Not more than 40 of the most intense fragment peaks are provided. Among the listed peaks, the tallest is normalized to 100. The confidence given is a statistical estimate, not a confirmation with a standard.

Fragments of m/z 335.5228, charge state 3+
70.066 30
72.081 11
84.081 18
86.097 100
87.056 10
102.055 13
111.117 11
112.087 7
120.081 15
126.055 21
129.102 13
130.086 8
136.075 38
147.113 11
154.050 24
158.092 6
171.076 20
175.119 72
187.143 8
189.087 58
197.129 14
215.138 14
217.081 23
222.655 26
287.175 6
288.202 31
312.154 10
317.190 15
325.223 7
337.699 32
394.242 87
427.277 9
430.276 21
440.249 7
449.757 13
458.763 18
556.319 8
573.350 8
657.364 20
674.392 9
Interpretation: SEITELRR as its M+1 isotope, highly likely or KPVDNYLR, less likely
More than one sequence is compatible with the scan.
Modifications: none; Molecular formula: C41H74N14O15; Matched intensity: 65%; Precursor neutral mass: 1003.547 Da (M+1 peak); Residues whose order the peaks leave open: L6-R7
Labelled peaks, assuming the first: 86.097 (Imm-L/I); 394.242 (y6++); 175.119 (y1); 189.087 (a2); 337.699 (y5++); 222.655 (y3++); 217.081 (b2); 657.364 (y5-NH3); 458.763 (y7++); 197.129 (internal-IT-H2O); 215.138 (internal-IT); 449.757 (y7-H2O++); 102.055 (Imm-E); 312.154 (b3-H2O); 427.277 (y3-NH3); 674.392 (y5); 556.319 (y4-NH3); 187.143 (internal-IT-CO); 573.350 (y4); 112.087 (Imm-R-NH3); 158.092 (y1-NH3); 287.175 (y4++)

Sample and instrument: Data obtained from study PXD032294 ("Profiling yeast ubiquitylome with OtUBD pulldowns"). Species: Saccharomyces cerevisiae. Experimental condition: material: whole cell lysate, affinity pulldown eluate; medium: YPD; time: mid-exponential phase. Enzyme: trypsin. The instrument in this experiment was Q Exactive.